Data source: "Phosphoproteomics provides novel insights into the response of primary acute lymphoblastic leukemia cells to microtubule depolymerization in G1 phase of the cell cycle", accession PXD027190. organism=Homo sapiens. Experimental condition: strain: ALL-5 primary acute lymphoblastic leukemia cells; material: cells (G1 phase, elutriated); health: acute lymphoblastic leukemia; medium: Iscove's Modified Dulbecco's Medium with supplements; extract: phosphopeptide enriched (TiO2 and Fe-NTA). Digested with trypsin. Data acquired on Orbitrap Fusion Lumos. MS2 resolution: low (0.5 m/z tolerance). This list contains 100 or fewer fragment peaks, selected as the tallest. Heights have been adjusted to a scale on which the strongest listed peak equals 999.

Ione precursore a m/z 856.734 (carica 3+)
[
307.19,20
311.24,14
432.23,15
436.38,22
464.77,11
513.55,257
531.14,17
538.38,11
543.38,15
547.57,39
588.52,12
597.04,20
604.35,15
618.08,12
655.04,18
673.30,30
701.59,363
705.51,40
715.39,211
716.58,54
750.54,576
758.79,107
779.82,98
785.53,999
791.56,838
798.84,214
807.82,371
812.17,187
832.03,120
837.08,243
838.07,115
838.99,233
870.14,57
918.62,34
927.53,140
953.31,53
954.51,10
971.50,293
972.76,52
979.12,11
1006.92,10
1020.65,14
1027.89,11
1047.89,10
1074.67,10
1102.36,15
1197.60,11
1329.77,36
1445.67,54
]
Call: [+229.1629]-ELAGNTSS[+79.9663]PPLS[+79.9663]PGRPSPMQR [0.65] / [+229.1629]-ELAGNT[+79.9663]SSPPLS[+79.9663]PGRPSPMQR [0.20] / [+229.1629]-ELAGNTS[+79.9663]SPPLS[+79.9663]PGRPSPMQR [0.15]
Positional isomers that this scan does not fully resolve.
Protein match: BCL11 transcription factor A (BCL11A, Q9H165); Species: Homo sapiens; Observed mass: 2567.180 Da
Peak annotations for the first candidate: y13++ (750.54), y13-H3PO4++ or y12++ (701.59), b8-H3PO4 (971.50), y9++ (513.55), y6 (715.39), b13-H2O++ (812.17), b15++ (927.53), y6 isotope (716.58), b12-H3PO4 (1445.67), b15-H2O++ (918.62), y7++ (436.38), y10++ (597.04)